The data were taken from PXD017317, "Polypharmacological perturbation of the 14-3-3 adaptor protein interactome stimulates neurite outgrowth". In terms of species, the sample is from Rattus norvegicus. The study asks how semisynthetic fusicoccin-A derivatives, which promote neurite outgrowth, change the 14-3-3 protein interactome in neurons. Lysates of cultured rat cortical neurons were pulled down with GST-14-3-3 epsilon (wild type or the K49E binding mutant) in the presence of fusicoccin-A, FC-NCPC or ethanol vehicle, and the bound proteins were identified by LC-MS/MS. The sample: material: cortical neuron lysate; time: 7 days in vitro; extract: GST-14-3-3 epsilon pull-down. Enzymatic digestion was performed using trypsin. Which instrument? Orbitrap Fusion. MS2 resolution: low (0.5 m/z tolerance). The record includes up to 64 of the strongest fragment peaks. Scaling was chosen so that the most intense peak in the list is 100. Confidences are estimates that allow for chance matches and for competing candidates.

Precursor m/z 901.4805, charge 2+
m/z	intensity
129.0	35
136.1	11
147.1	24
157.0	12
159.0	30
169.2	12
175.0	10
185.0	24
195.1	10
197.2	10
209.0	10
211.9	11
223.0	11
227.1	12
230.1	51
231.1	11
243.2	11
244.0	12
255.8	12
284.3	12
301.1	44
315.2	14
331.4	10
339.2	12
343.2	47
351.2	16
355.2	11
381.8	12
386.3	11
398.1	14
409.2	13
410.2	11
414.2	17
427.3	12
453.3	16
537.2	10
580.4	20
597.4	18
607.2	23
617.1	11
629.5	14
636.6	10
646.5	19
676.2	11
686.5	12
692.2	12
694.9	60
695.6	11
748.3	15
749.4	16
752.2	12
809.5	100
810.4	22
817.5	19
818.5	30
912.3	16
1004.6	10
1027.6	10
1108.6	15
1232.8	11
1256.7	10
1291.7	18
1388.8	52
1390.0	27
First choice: SAAALPPSGAAVPAPPSGAGR (firm, 99%)
Mods: none | Explained intensity: 42% | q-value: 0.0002 | Order not shown by the fragments: S1-A2, P7-V12, P13-G20
What each peak is:
809.5,y9
694.9,y16^2+
1388.8,y16
230.1,b3
343.2,y4-NH3
301.1,b4
159.0,b2
810.4,y9 isotope
580.4,a7
646.5,y15^2+
1291.7,y15
414.2,b5
386.3,a5
175.0,y1